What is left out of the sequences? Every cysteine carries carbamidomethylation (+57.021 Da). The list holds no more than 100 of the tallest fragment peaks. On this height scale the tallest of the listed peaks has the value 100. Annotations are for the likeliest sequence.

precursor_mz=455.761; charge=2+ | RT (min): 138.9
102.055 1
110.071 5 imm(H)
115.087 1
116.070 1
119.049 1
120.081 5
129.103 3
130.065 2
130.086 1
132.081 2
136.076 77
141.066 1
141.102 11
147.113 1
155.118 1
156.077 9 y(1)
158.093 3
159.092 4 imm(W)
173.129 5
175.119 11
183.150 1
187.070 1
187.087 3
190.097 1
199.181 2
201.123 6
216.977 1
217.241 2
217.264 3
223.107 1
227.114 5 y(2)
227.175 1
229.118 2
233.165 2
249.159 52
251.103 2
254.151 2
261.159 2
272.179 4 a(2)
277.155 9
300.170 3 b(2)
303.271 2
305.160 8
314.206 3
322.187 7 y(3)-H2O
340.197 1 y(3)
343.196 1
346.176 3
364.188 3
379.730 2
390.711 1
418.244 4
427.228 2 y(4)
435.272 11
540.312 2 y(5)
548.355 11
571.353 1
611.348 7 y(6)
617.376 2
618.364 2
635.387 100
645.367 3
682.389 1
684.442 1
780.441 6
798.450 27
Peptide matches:
1. LWALSLAH (90%)
Calculated mass: 909.5072 Da
Explained intensity: 10%
Backbone bonds with an ion: 6 of 7
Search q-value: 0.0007
Stretches of unproven order: L1-W2

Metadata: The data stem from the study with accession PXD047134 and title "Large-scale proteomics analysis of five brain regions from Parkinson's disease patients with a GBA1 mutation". Species sampled: Homo sapiens. The sample: material: brain tissue; clinical group: control. The peptides result from digestion with trypsin. The mass spectrometer used was Q Exactive HF, with HCD as the fragmentation method.